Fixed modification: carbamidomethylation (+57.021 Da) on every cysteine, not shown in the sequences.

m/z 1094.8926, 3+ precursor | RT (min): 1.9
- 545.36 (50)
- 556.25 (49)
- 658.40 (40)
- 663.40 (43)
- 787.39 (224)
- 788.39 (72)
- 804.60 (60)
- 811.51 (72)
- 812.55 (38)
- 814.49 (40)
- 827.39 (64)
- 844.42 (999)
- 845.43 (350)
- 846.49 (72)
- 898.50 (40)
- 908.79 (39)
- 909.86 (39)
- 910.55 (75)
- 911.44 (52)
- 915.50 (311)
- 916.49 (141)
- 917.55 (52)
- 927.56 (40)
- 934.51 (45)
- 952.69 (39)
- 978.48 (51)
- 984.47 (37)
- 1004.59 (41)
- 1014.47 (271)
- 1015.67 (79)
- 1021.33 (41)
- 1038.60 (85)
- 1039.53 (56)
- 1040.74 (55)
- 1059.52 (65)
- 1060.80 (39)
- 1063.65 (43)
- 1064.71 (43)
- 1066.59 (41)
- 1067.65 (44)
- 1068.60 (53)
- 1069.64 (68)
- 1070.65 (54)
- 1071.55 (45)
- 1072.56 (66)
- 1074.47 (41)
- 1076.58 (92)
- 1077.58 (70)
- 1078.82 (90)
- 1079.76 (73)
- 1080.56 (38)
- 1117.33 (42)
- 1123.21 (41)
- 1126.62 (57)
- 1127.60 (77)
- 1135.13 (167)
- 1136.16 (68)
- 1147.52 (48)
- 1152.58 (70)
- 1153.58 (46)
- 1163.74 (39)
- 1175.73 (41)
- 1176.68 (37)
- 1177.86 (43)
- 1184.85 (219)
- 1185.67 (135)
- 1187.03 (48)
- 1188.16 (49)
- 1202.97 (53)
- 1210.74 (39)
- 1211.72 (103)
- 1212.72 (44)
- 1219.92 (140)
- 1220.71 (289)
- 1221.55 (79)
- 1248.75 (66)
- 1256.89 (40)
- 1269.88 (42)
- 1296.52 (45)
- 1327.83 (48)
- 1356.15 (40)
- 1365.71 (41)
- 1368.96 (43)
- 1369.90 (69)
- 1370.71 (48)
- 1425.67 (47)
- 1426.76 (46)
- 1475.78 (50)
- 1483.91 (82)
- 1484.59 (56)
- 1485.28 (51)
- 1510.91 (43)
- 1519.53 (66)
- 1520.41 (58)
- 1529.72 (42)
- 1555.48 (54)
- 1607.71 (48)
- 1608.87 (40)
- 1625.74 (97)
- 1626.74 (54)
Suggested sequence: LLDIVQEVQNGSESISTAAAQ[+0.9840]IVAGNQDLAAR
Probability: 35%
Alternatives: LLDIVQEVQN[+0.9840]GSESISTAAAQIVAGNQDLAAR (5%)
The peaks do not settle the modification site.
Measured neutral mass: 3281.656 Da
Labelled peaks under the best match: {"545.36": "y5", "787.39": "y7", "844.42": "y8", "915.50": "y9", "1014.47": "y10", "1127.60": "y11", "1187.03": "y24++", "811.51": "b7", "910.55": "b8", "1038.60": "b9", "1152.58": "b10", "1425.67": "b13", "1625.74": "b15", "1078.82": "b21++", "1135.13": "b22++", "1184.85": "b23++", "1219.92": "b24++", "1483.91": "b29++", "827.39": "y8-NH3", "788.39": "y7 iso1", "812.55": "b7 iso1", "845.43": "y8 iso1", "911.44": "b8 iso1", "916.49": "y9 iso1", "1015.67": "y10 iso1", "1039.53": "b9 iso1", "1153.58": "b10 iso1", "1426.76": "b13 iso1", "1626.74": "b15 iso1"}

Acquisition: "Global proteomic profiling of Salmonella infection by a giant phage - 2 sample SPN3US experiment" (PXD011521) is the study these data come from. enzyme=trypsin. Instrument: LTQ Orbitrap Velos. Fragments were measured at unit resolution, so match them within 0.5 m/z.